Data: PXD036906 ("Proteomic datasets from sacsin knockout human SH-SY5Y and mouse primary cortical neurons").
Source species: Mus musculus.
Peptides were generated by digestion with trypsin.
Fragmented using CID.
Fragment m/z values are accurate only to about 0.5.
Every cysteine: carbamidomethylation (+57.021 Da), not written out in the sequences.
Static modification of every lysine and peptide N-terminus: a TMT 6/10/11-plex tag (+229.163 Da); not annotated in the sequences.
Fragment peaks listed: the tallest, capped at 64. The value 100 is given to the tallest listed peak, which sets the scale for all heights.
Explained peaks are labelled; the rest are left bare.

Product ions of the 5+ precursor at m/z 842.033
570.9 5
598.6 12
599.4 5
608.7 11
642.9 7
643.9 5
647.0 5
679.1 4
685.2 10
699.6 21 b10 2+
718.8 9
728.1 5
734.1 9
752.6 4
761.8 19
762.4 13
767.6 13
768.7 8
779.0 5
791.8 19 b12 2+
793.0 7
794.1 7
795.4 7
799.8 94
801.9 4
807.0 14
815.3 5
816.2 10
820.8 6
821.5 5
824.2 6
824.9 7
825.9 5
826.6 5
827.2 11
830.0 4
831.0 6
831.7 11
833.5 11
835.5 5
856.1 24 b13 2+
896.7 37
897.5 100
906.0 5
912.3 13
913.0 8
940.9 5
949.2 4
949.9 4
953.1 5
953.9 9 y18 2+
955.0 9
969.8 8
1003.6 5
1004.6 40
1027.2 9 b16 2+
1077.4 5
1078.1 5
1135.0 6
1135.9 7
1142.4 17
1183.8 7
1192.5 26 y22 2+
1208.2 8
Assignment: GILDYNHEILGQQINDFTLPDVNLIGEHSDAAELGR (confidence 90%)
Modified residues: only the fixed ones
Chemical formula: C182[13C]4H290N49[15N]O61
Explained intensity: 14%
Bonds covered: 6 of 35
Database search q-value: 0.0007
Species: Mus musculus
Precursor neutral mass: 4205.129 Da
Order not fixed by the main ion series: G1-L10, G11-Q12, N15-D16, F17-T18, L19-R36